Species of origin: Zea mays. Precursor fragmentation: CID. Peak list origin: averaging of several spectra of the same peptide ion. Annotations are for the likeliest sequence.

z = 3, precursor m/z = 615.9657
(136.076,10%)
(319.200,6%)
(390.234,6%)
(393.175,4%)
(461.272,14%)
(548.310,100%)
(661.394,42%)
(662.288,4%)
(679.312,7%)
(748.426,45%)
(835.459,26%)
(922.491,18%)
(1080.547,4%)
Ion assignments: 319.200: y(3) +TAK; 390.234: y(4) +A; 461.272: y(5) +A; 548.310: y(6) +S; 661.394: y(7) +I; 748.426: y(8) +S; 835.459: y(9) +S; 922.491: y(10) +S; 1080.547: y(12) +GT; 393.175: b(4); 679.312: b(7) +TNA; 662.288: b(7)-NH3; 136.076: Imm-Y
Top hit: AGYTTNASGTSSSISAATAK
Conf.: 99%
Alternatives: n/a
PTMs: none
Formula: C75H124N22O32
Calculated monoisotopic mass: 1844.8752 Da
Share of listed intensity explained: 100%
Backbone bonds with an ion: 11 of 19